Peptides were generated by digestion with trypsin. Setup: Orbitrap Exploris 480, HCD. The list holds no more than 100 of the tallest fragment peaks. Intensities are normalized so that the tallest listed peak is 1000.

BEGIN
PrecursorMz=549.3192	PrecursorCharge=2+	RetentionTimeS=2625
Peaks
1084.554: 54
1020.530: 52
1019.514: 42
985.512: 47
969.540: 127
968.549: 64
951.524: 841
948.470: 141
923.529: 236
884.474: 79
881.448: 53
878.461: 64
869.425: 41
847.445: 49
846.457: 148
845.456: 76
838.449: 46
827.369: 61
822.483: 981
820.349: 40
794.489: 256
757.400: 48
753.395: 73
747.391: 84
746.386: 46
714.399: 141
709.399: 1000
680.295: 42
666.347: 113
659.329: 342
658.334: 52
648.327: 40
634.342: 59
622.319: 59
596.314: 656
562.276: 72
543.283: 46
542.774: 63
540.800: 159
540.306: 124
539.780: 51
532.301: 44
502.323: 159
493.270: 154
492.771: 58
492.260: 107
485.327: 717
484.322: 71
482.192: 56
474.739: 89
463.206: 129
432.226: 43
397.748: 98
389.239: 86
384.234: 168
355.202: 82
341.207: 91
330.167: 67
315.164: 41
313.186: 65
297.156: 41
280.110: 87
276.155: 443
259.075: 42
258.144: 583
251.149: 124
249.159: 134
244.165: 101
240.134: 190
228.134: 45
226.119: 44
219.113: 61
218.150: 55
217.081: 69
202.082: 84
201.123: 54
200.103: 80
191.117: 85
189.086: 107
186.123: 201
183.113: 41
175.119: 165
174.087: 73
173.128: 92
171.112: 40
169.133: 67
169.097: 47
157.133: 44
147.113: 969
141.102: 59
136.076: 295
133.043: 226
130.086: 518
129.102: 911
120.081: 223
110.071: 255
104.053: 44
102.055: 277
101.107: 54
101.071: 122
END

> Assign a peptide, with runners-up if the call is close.
LNRPDLIEK - very strong

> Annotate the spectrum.
- y(1)+, 147.11
- y(2)+, 276.16
- y(3)+, 389.24
- y(4)+, 502.32
- y(6)+, 714.40
- b(2)+, 228.13
- b(3)+, 384.23
- b(5)+, 596.31
- b(6)+, 709.40
- b(6)++, 355.20
- b(7)+, 822.48
- b(8)+, 951.52
- y(1)-H2O+, 129.10
- y(1)-NH3+, 130.09
- y(2)-H2O+, 258.14
- a(7)+, 794.49
- a(8)+, 923.53
- precursor-NH3++, 540.80
- immonium K, 101.11
- immonium E, 102.06
Further peaks fit a co-eluting peptide: TNEHPTFC(cam)PVC(cam)QR (3+), giving y(1)+ 175.12, y(3)+ 463.21, y(4)+ 562.28, y(5)+ 659.33, b(6)+ 680.30, b(7)+ 827.37